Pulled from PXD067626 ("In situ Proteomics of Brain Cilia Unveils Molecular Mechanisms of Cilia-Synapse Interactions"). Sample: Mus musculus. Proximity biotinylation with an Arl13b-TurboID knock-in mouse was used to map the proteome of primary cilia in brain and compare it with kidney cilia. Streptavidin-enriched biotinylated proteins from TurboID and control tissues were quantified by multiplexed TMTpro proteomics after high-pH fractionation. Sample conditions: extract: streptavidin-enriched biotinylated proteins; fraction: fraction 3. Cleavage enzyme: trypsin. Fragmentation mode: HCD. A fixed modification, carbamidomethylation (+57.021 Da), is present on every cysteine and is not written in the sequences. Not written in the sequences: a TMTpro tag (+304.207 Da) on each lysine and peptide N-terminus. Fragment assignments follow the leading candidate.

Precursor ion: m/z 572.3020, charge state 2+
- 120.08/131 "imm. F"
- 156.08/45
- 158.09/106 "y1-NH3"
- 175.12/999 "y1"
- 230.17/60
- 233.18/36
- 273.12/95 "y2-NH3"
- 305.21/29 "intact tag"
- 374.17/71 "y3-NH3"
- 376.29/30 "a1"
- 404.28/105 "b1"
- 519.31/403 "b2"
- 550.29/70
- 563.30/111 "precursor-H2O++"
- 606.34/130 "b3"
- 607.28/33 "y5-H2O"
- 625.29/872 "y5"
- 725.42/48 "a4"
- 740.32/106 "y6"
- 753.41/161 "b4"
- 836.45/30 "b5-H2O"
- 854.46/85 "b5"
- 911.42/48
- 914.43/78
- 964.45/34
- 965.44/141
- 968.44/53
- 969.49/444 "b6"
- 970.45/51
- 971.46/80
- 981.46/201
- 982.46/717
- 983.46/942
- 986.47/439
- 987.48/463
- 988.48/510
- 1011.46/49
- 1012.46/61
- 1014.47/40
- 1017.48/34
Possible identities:
- VDSFTDR | 0.99
Mass error: +0.2 ppm
Share of listed intensity explained: 49%
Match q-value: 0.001
Source protein: Protein phosphatase 1E (Ppm1e, Q80TL0)
Protein's organism: Mus musculus
Neutral mass: 1142.589 Da